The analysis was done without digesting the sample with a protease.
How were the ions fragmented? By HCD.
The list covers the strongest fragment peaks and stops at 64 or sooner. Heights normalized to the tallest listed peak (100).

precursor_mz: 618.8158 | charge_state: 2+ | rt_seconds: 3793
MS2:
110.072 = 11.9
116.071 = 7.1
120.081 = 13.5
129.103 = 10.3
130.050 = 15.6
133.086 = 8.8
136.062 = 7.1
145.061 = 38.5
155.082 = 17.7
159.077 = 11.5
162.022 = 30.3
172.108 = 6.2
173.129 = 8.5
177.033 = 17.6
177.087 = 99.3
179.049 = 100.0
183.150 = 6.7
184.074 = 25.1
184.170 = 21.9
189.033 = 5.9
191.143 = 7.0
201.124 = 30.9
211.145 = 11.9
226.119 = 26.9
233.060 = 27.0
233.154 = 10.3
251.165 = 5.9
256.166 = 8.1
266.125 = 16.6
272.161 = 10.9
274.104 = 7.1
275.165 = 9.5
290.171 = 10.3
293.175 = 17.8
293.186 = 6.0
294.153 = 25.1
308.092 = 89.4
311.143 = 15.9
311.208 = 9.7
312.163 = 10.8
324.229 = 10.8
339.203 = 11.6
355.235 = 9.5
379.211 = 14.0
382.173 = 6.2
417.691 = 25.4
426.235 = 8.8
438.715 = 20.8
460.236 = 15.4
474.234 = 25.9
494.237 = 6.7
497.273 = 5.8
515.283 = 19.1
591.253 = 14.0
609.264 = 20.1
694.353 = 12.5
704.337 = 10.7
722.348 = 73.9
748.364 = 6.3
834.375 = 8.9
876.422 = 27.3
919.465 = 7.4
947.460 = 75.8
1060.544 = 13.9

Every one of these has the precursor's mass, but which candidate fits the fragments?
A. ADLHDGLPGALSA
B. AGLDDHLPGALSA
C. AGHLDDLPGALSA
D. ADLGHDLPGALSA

(C)

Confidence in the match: 99%
Peaks accounted for: 177.087 is y2 | 947.460 is b10 | 722.348 is b7 | 876.422 is b9 | 226.119 is PGA internal | 474.234 is b10(2+) | 438.715 is b9(2+) | 609.264 is b6 | 515.283 is y6 | 266.125 is b3 | 379.211 is b4 | 591.253 is b6-H2O | 1060.544 is b11 | 694.353 is a7 | 110.072 is immonium H | 339.203 is LPGA internal | 159.077 is y2-H2O | 272.161 is y3-H2O | 704.337 is b7-H2O | 290.171 is y3 | 426.235 is PGALS internal | 919.465 is a10 | 494.237 is b5 | 497.273 is y6-H2O